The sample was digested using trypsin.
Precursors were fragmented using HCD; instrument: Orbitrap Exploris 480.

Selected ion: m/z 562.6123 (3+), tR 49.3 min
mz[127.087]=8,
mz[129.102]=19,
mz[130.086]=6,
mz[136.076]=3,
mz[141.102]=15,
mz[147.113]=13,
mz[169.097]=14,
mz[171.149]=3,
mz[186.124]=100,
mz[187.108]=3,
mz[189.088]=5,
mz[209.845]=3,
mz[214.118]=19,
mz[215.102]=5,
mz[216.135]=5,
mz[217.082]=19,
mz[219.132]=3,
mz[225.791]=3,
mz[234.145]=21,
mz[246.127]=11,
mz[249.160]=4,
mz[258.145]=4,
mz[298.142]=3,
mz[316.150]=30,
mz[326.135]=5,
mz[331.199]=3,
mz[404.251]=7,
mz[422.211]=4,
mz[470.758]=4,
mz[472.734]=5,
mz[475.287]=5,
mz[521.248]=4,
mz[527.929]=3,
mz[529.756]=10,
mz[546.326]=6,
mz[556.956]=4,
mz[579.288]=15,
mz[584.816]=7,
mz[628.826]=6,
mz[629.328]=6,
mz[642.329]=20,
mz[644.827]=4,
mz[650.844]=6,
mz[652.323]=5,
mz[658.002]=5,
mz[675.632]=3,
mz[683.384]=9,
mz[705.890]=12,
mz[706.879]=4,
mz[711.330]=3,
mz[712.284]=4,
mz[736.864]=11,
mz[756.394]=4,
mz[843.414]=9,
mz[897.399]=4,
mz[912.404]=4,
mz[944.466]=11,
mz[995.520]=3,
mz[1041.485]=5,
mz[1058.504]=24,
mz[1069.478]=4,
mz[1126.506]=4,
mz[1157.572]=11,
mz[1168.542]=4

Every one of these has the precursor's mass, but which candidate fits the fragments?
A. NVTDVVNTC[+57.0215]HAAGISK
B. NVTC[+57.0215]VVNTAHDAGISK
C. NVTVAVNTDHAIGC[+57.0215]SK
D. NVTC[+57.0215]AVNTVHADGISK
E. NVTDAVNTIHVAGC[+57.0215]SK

A (NVTDVVNTC[+57.0215]HAAGISK).

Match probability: 99%
Explained peaks:
186.124 → a2
316.150 → internal-VTD
1058.504 → y10
234.145 → y2
129.102 → y1-H2O
214.118 → b2
217.082 → internal-TD
579.288 → y11^2
147.113 → y1
736.864 → y14^2
944.466 → y9
1157.572 → y11
529.756 → y10^2
683.384 → y7
843.414 → b8
404.251 → y4
629.328 → y12^2+i
546.326 → y6
628.826 → y12^2
130.086 → y1-NH3
1041.485 → y10-NH3
216.135 → y2-H2O
475.287 → y5
472.734 → y9^2
215.102 → internal-DV
189.088 → internal-TD-CO
258.145 → internal-GIS
521.248 → y10-NH3^2
422.211 → y8^2
298.142 → b3-NH3
187.108 → internal-DV-CO